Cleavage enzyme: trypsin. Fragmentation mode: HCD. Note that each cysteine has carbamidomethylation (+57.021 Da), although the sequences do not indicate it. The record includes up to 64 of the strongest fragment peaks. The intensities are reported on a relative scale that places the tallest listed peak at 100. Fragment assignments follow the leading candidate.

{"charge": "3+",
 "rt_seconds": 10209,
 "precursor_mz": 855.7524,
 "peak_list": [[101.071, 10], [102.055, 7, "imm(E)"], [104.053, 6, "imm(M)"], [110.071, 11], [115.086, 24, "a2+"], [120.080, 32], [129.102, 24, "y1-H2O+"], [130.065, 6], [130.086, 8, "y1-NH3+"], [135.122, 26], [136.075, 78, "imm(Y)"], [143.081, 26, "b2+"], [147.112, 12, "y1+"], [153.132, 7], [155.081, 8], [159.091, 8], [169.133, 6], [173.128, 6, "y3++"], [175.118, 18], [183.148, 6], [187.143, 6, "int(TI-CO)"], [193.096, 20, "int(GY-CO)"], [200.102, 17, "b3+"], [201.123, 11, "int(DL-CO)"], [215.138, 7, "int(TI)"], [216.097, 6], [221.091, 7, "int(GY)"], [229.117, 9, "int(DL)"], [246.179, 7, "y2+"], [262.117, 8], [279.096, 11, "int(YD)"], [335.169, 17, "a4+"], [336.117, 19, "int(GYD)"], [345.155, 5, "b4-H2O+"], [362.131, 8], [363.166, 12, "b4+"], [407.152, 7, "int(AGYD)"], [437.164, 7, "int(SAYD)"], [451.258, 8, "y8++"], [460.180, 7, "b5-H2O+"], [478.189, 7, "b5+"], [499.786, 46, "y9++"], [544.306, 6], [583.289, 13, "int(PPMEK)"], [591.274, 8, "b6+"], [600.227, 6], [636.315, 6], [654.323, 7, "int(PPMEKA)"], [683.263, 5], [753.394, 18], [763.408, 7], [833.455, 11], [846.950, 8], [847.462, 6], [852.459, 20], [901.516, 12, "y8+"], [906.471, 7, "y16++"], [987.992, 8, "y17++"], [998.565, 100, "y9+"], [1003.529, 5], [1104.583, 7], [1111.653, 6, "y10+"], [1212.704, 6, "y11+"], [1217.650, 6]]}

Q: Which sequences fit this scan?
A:
1. AAGYDLYSAYDYTIPPMEKAVVK (0.99)

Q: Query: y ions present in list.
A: y1, y2, y3, y8, y9, y10, y11, y16 and y17.

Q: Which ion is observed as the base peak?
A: For m/z 998.565, the assignment is y9+: the last 9 residues (PPMEKAVVK), charge 1+.

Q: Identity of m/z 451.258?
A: That peak, m/z 451.258, is y8++: the last 8 residues (PMEKAVVK), charge 2+.

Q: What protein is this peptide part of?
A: Deoxyuridine 5'-triphosphate nucleotidohydrolase, mitochondrial (DUT, P33316), residues 133 to 155.